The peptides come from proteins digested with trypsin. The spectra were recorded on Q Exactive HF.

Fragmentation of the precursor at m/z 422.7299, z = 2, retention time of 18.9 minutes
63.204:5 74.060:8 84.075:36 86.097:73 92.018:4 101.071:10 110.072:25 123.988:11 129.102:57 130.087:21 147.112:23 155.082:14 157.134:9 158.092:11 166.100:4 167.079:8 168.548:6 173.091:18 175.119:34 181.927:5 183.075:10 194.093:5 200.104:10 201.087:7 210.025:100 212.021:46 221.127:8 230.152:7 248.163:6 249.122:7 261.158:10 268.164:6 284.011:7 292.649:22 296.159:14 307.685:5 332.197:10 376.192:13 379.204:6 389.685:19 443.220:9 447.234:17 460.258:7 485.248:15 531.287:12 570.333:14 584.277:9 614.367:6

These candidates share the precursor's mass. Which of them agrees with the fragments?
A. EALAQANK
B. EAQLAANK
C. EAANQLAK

Candidate A.

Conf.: confident
Annotated peaks:
- 86.10: immonium L/I
- 101.07: immonium Q
- 129.10: y1-H2O
- 130.09: y1-NH3
- 147.11: y1
- 173.09: a2
- 183.08: b2-H2O
- 201.09: b2
- 261.16: y2
- 296.16: b3-H2O
- 332.20: y3
- 443.22: y4-NH3
- 460.26: y4
- 531.29: y5